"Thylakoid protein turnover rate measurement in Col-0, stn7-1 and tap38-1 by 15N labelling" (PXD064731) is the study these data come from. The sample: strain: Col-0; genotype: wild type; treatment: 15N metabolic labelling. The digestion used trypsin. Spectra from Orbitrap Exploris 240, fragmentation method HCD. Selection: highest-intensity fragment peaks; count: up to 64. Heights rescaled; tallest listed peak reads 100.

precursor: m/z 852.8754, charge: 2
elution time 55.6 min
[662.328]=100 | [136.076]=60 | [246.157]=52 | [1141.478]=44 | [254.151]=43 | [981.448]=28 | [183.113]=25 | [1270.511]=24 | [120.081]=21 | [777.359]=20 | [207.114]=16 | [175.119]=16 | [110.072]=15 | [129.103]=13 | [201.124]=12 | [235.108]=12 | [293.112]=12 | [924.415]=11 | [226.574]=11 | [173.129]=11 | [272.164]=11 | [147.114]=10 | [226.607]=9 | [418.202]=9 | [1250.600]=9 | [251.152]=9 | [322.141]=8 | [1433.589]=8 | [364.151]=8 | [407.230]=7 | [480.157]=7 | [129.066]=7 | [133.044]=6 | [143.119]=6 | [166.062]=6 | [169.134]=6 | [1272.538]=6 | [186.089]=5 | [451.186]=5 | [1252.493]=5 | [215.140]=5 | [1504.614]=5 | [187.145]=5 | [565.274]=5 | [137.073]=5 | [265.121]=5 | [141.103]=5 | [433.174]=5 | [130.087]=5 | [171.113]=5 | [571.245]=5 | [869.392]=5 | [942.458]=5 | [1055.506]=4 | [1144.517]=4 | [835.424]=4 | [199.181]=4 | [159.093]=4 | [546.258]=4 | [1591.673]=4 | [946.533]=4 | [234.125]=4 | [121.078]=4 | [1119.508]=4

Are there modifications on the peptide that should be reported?
Yes, carbamidomethylation on C6.

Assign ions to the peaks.
120.08 → Imm-F
133.04 → Imm-C(cam)
136.08 → Imm-Y
173.13 → a2
175.12 → y1
183.11 → b2-18
201.12 → b2
207.11 → internal AY-28
235.11 → internal AY
246.16 → y2
254.15 → b3-18
265.12 → internal YE-28
272.16 → b3
293.11 → internal YE
322.14 → internal SAY
364.15 → internal AYE
418.20 → y4
451.19 → internal SAYE
480.16 → internal C(cam)GFD
546.26 → b5-18
565.27 → y5
571.25 → y10^2
662.33 → y6
777.36 → y7
924.42 → y8
981.45 → y9
1141.48 → y10
1252.49 → y11-18
1270.51 → y11
1433.59 → y12
1504.61 → y13
1591.67 → y14

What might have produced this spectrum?
1) LSAYEC(cam)GFDPFGDAR - 0.99

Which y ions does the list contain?
y1, y2, y4, y5, y6, y7, y8, y9, y10, y11, y12, y13 and y14.

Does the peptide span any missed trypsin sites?
It has none.

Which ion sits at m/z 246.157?
The peak at m/z 246.157 comes from y2, that is, the last 2 residues (AR), charge 1+.